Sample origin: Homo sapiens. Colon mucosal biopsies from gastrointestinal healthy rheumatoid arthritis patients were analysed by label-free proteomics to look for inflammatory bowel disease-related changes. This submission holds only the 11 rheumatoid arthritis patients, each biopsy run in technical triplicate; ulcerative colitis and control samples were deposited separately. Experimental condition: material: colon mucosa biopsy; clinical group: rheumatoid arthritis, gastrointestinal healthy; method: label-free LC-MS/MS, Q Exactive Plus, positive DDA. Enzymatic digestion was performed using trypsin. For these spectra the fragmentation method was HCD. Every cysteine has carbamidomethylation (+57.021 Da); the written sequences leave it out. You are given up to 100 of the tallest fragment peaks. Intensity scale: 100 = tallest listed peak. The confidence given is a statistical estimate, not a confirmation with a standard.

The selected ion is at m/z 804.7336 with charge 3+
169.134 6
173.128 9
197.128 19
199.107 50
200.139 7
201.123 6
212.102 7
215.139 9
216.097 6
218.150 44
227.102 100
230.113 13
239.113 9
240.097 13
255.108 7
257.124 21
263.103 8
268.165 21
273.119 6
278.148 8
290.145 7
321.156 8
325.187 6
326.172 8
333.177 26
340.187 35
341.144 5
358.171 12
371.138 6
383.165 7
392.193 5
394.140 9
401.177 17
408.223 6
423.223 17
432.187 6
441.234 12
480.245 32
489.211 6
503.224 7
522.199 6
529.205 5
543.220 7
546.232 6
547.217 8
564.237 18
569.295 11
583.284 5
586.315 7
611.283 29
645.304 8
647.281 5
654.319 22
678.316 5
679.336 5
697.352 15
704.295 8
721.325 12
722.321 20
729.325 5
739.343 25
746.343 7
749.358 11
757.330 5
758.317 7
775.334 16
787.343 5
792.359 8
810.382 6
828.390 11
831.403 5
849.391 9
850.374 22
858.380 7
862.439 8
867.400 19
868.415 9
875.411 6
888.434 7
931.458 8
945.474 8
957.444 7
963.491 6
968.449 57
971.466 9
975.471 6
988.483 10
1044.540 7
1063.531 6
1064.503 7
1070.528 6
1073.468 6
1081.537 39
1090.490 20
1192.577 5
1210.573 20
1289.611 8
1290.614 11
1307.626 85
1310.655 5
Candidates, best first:
#1 GSQQYR[Deamidated]ALTVPELTQQMFDAK, very strong, 99%
Formula: C105H166N28O35S
Monoisotopic mass: 2411.1791 Da
Measured neutral mass: 2411.179 Da
Residues whose order the peaks leave open: G1-Q3, L8-V10, A20-K21
Marked peaks:
y2: 218.150
y3: 333.177
y4: 480.245
y5: 611.283
y6: 739.343
y7: 867.400
y8: 968.449
y9: 1081.537
y10: 1210.573
y11: 1307.626
y11^2+: 654.319
y18^2+: 1070.528
b3: 273.119
b4: 401.177
b5: 564.237
b6: 721.325
b7: 792.359
y2-H2O: 200.139
y2-NH3: 201.123
y6-NH3: 722.321
y7-H2O: 849.391
y7-NH3: 850.374
y9-H2O: 1063.531
y9-NH3: 1064.503
y11-H2O: 1289.611
b3-H2O: 255.108
b4-H2O: 383.165
b5-H2O: 546.232
b5-NH3: 547.217
b6-NH3: 704.295
b7-NH3: 775.334
b9-H2O: 988.483
VP-CO internal: 169.134
VP internal: 197.128
PE-CO internal: 199.107
TQ-H2O internal: 212.102
LT internal: 215.139
SQ internal: 216.097
PE internal: 227.102
TQ internal: 230.113
QQ internal: 257.124
FD internal: 263.103
YR[Deamidated] internal: 321.156
VPE internal: 326.172
PEL internal: 340.187
TQQ internal: 358.171
YR[Deamidated]A internal: 392.193
MFD internal: 394.140
PELT internal: 441.234
TQQM internal: 489.211
QMFD internal: 522.199
PELTQ internal: 569.295
PELTQQ internal: 697.352
y11-H2O M+1: 1290.614